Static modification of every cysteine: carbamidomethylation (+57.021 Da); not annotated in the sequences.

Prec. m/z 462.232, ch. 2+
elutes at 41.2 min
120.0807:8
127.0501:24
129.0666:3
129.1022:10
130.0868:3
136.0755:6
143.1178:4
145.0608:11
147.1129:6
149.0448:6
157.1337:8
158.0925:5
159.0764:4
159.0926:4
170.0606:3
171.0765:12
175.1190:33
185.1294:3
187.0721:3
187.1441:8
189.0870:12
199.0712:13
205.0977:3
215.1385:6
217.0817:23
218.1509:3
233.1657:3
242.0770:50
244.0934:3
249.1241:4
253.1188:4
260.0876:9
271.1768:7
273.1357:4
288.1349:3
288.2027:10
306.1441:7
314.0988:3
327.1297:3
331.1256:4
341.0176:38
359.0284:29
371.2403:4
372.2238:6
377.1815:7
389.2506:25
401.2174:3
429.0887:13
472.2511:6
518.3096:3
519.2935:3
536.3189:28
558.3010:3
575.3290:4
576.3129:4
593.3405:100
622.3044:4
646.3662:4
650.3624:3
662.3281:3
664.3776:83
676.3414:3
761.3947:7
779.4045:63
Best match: [+43.0058]-TDAGFTLR
ID confidence: very high, 99%
Modified residues: carbamylation on the N-terminus; Molecular formula: C39H62N12O14; Theoretical neutral mass: 922.4508 Da; Cleavages seen: 7 of 7; From protein: Vinculin (VCL, P18206); Position in protein: 1118-1125; Precursor neutral mass: 922.449 Da
Fragment assignments: 175.1190 y1; 288.2027 y2; 389.2506 y3; 536.3189 y4; 593.3405 y5; 664.3776 y6; 779.4045 y7; 145.0608 b1; 260.0876 b2; 331.1256 b3; 158.0925 y1-NH3; 271.1768 y2-NH3; 371.2403 y3-H2O; 372.2238 y3-NH3; 518.3096 y4-H2O; 519.2935 y4-NH3; 575.3290 y5-H2O; 576.3129 y5-NH3; 646.3662 y6-H2O; 761.3947 y7-H2O; 242.0770 b2-H2O; 129.0666 int(AG); 159.0764 int(DA-CO); 187.0721 int(DA); 187.1441 int(TL-CO); 205.0977 int(GF); 215.1385 int(TL); 244.0934 int(DAG); 249.1241 int(FT); 288.1349 int(GFT-H2O); 306.1441 int(GFT); 377.1815 int(AGFT); 120.0807 imm(F)

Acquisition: The sample comes from Homo sapiens. Experimental condition: clinical group: histologically normal; time: adult; material: monocytes; extract: basic reversed-phase peptide fractionation; method: basic reversed-phase fractionation, LTQ Orbitrap Elite; fraction: 18. The protein sample was treated with trypsin for digestion. The spectra were recorded with HCD fragmentation.